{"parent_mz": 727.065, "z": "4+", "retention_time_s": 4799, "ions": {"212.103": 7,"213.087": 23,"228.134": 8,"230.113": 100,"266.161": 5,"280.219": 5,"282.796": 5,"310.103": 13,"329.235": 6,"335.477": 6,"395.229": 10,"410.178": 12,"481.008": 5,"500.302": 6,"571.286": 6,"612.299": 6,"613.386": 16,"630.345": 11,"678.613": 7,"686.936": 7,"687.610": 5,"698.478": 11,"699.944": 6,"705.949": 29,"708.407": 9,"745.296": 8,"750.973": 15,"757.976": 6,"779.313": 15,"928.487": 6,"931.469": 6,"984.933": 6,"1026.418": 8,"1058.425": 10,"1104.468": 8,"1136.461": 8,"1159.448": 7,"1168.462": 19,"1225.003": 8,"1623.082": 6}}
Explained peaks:
m/z 212.10: y2-H2O
m/z 213.09: y2-NH3
m/z 228.13: int(IN)
m/z 230.11: y2
m/z 686.94: b18^3+
m/z 705.95: b19^3+
m/z 779.31: b21^3+
m/z 1058.43: b19^2+
m/z 1159.45: b21-H2O^2+
m/z 1168.46: b21^2+
m/z 1225.00: b22^2+
Candidates, best first:
  AKENDEM[Oxidation]SGLDHSM[Oxidation]HSEQGYGLINPN: about even, 60%
Precursor neutral mass: 2904.231 Da

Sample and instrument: The sample originates from Chlorobaculum tepidum TLS. Sample details: material: whole cell lysate; time: 20 hours post incubation. Digestion was done with trypsin. Peptide fragmentation: HCD.